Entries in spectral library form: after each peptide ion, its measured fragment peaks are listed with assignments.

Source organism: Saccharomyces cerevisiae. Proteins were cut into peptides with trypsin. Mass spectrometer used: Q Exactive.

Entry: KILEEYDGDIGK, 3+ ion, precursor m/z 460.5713
mz:102.055 int:50 (imm(E))
mz:110.072 int:44
mz:119.048 int:43
mz:120.081 int:268
mz:129.102 int:284 (y1-H2O)
mz:130.086 int:70 (y1-NH3)
mz:131.081 int:30
mz:133.060 int:35
mz:136.075 int:999 (imm(Y))
mz:142.122 int:44
mz:147.112 int:163 (y1)
mz:159.075 int:38
mz:175.118 int:38
mz:186.122 int:37 (y2-H2O)
mz:187.143 int:60
mz:197.091 int:28
mz:199.180 int:30
mz:201.124 int:46
mz:204.134 int:111 (y2)
mz:212.102 int:45
mz:214.118 int:66
mz:215.139 int:57
mz:218.148 int:27
mz:233.164 int:104
mz:235.143 int:293
mz:246.154 int:53
mz:246.180 int:29
mz:249.159 int:461
mz:260.197 int:46
mz:261.155 int:35
mz:263.139 int:72
mz:277.153 int:47
mz:317.217 int:65 (y3)
mz:318.176 int:38
mz:319.194 int:43
mz:322.191 int:107
mz:325.184 int:31
mz:332.190 int:30
mz:346.188 int:28
mz:347.191 int:67
mz:398.168 int:37
mz:426.230 int:28
mz:430.271 int:58
mz:431.279 int:51
mz:432.281 int:558
mz:433.235 int:102
mz:458.231 int:34
mz:481.241 int:74
mz:489.265 int:55 (y5)
mz:546.324 int:91
mz:560.276 int:44
mz:594.326 int:58
mz:604.290 int:82 (y6)
mz:613.347 int:39
mz:643.374 int:411
mz:645.366 int:28
mz:659.407 int:255
mz:704.371 int:59
mz:707.409 int:53
mz:757.250 int:33
mz:758.466 int:27
mz:805.417 int:60
mz:806.407 int:38
mz:821.441 int:37
Match confidence: 0.99

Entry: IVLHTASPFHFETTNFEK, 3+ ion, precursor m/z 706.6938
mz:147.112 int:502 (y1)
mz:175.119 int:115
mz:183.149 int:126
mz:185.164 int:999 (a2)
mz:213.159 int:808 (b2)
mz:218.149 int:167
mz:223.155 int:205 (internal LH-CO)
mz:234.123 int:229
mz:239.113 int:202 (internal HT)
mz:240.134 int:126
mz:251.149 int:637 (internal LH)
mz:258.145 int:239 (y2-H2O)
mz:276.155 int:173 (y2)
mz:341.217 int:566
mz:352.197 int:155 (internal LHT)
mz:375.169 int:194
mz:423.223 int:223 (y3)
mz:428.285 int:136
mz:435.307 int:189 (a4)
mz:444.243 int:190
mz:463.300 int:203 (b4)
mz:476.218 int:204
mz:510.267 int:118
mz:537.265 int:126 (y4)
mz:552.304 int:140 (b10++)
mz:576.767 int:368 (y9++)
mz:592.610 int:149
mz:598.274 int:252
mz:630.304 int:122
mz:638.314 int:202 (y5)
mz:641.301 int:196 (y10-H2O++)
mz:675.379 int:163
mz:698.357 int:122
mz:698.833 int:217 (y11++)
mz:704.408 int:135 (b7-H2O)
mz:722.421 int:276 (b7)
mz:736.390 int:189
mz:739.359 int:383 (y6)
mz:742.349 int:237 (y12++)
mz:773.365 int:126
mz:777.865 int:121 (y13++)
mz:778.362 int:150 (y13++ M+1)
mz:807.432 int:164
mz:828.387 int:329 (y14++)
mz:838.443 int:151
mz:839.418 int:223 (b15-H2O++)
mz:868.401 int:519 (y7)
mz:887.914 int:124 (y15-H2O++)
mz:896.922 int:183 (y15++)
mz:909.514 int:152
mz:937.511 int:189
mz:938.543 int:221 (a9)
mz:949.507 int:187
mz:953.957 int:124
mz:966.541 int:384 (b9)
mz:969.583 int:203
mz:1015.470 int:829 (y8)
mz:1020.538 int:118
mz:1038.551 int:177
mz:1067.609 int:117
mz:1152.536 int:265 (y9)
mz:1396.640 int:229 (y11)
mz:1483.683 int:120 (y12)
mz:1554.735 int:119 (y13)
Match confidence: 0.99

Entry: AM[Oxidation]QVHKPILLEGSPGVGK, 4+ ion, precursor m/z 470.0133
mz:130.086 int:81 (y1-NH3)
mz:136.075 int:999
mz:138.055 int:114
mz:147.112 int:114 (y1)
mz:155.081 int:103 (b2-CH4SO)
mz:169.060 int:54
mz:169.133 int:64
mz:173.128 int:131
mz:175.118 int:249
mz:177.102 int:63
mz:178.086 int:134
mz:183.149 int:91
mz:186.086 int:88
mz:186.123 int:46 (y2-H2O)
mz:187.107 int:39 (y2-NH3)
mz:197.127 int:60
mz:199.179 int:154
mz:201.123 int:131
mz:202.052 int:60
mz:204.134 int:174 (y2)
mz:211.144 int:77
mz:215.138 int:35
mz:219.079 int:38 (b2)
mz:223.107 int:417
mz:227.175 int:61
mz:229.141 int:214 (y5++)
mz:233.092 int:143
mz:249.159 int:48
mz:251.102 int:278
mz:254.149 int:80
mz:260.196 int:72
mz:303.202 int:73 (y3)
mz:311.171 int:40
mz:324.227 int:42
mz:329.181 int:42
mz:346.175 int:294
mz:347.167 int:363
mz:360.224 int:140 (y4)
mz:364.187 int:59
mz:445.166 int:99
mz:457.276 int:347 (y5)
mz:462.193 int:893
mz:494.238 int:44
mz:504.300 int:38
mz:506.247 int:62
mz:512.320 int:41
mz:513.321 int:52
mz:517.794 int:43 (b9++)
mz:558.252 int:40
mz:575.276 int:806
mz:582.287 int:33
mz:601.330 int:110 (y7)
mz:641.304 int:80
mz:678.335 int:43
mz:688.360 int:538
mz:712.355 int:45 (y8-H2O)
mz:730.371 int:37 (y8)
mz:754.386 int:66
mz:757.385 int:40
mz:767.345 int:46
mz:775.391 int:548
mz:785.377 int:51
mz:827.330 int:43
mz:841.410 int:35
Match confidence: 0.99

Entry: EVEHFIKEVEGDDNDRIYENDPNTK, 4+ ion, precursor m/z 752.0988
mz:211.108 int:58 (b2-H2O)
mz:212.102 int:66 (internal PN)
mz:229.117 int:97 (b2)
mz:230.149 int:33 (y2-H2O)
mz:248.160 int:113 (y2)
mz:249.097 int:40 (internal EH-H2O)
mz:267.108 int:50 (internal EH)
mz:292.128 int:42
mz:313.150 int:68 (internal PNT)
mz:333.190 int:37
mz:398.216 int:29 (internal HFI)
mz:414.175 int:42 (internal EHF)
mz:441.244 int:64 (y4-H2O)
mz:442.228 int:93 (b7++)
mz:449.213 int:47
mz:459.255 int:999 (y4)
mz:477.209 int:96 (b4-H2O)
mz:488.748 int:60
mz:495.217 int:47 (b4)
mz:497.752 int:82 (b8-H2O++)
mz:506.756 int:46 (b8++)
mz:533.287 int:40
mz:542.293 int:43
mz:547.286 int:33 (b9-H2O++)
mz:547.786 int:40 (b9-H2O++ M+1)
mz:596.277 int:36
mz:614.292 int:33 (a5)
mz:624.274 int:136 (b5-H2O)
mz:625.291 int:52
mz:642.285 int:107 (b5)
mz:688.341 int:70
mz:737.360 int:152 (b6-H2O)
mz:739.844 int:45 (y12++)
mz:747.596 int:38 (precursor-H2O++++)
mz:747.845 int:86 (precursor-NH3++++)
mz:748.102 int:55 (precursor-NH3++++ M+1)
mz:754.388 int:44
mz:755.366 int:138 (b6)
mz:791.368 int:30
mz:797.359 int:39 (y13++)
mz:817.370 int:30 (y7)
mz:838.039 int:39
mz:844.043 int:49
mz:865.457 int:34 (b7-H2O)
mz:883.375 int:198 (y15++)
mz:883.740 int:20
mz:897.379 int:32
mz:938.902 int:37 (y16-H2O++)
mz:939.400 int:53 (y16-NH3++)
mz:947.904 int:123 (y16++)
mz:948.405 int:163 (b16-NH3++)
mz:980.426 int:35 (y8)
mz:994.500 int:56 (b8-H2O)
mz:997.432 int:57 (y17++)
mz:1020.432 int:44
mz:1061.962 int:35 (y18++)
mz:1113.501 int:47
mz:1135.459 int:41
mz:1151.003 int:29 (b19-NH3++)
mz:1160.006 int:31
mz:1307.512 int:145
mz:1419.538 int:31
mz:1436.557 int:123
mz:1535.633 int:45
Match confidence: 0.99